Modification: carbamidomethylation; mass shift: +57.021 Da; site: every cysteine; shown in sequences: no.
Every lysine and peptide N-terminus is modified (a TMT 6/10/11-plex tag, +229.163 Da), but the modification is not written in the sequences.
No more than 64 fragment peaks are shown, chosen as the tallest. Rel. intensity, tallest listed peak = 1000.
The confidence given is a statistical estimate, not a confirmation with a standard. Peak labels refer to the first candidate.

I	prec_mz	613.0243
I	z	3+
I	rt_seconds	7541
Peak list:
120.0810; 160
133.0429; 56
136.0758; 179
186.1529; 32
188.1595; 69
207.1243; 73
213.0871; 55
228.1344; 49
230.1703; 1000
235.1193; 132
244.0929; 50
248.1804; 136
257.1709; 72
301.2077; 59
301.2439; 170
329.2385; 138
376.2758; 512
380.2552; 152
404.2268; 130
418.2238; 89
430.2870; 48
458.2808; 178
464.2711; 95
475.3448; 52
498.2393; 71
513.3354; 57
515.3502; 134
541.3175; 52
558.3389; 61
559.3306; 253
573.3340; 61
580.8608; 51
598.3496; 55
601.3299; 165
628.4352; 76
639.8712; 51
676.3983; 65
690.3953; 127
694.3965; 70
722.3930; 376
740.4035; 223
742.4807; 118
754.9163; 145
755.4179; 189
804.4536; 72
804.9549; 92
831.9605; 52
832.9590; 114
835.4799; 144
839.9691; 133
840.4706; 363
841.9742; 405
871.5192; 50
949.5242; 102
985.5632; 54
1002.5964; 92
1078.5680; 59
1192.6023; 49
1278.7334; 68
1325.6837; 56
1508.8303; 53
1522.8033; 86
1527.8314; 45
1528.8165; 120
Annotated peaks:
  376.2758 y1
  380.2552 y4²⁺
  1002.5964 y6
  558.3389 y7²⁺
  1278.7334 y8
  639.8712 y8²⁺
  690.3953 y9²⁺
  1508.8303 y10
  754.9163 y10²⁺
  329.2385 b1
  458.2808 b2
  559.3306 b3
  722.3930 b4
  835.4799 b5
  949.5242 b6
  1078.5680 b7
  1192.6023 b8
  515.3502 y2-NH3
  628.4352 y3-NH3
  742.4807 y4-NH3
  871.5192 y5-NH3
  985.5632 y6-NH3
  541.3175 b3-H2O
  301.2439 a1
  430.2870 a2
  694.3965 a4
  228.1344 internal LN
  244.0929 internal NE
  136.0758 imm Y
  230.1703 tag ion
  755.4179 y10²⁺ iso1
Candidate peptides:
1. VETYLNENLRK, very strong
PTMs: only the fixed ones; Formula: C76[13C]8H139N19[15N]2O24; Theoretical neutral mass: 1836.0511 Da; Matched intensity: 58%; Cleavages seen: 9 of 10; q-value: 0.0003; From protein: Structural maintenance of chromosomes protein 3 (SMC3, Q9UQE7); Location: 828-838; Organism: Homo sapiens; Measured neutral mass: 1836.051 Da; Residues whose order the peaks leave open: L9-R10

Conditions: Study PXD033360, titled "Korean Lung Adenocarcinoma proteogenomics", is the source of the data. Organism: Homo sapiens. Sample conditions: material: lung tissue; clinical group: never-smoker lung adenocarcinoma without EGFR or ALK alteration; extract: tryptic peptides, high-pH reversed-phase fraction, global proteome; fraction: 5. Peptides were produced with trypsin as the protease. The instrument was Q Exactive, and the fragmentation method was HCD.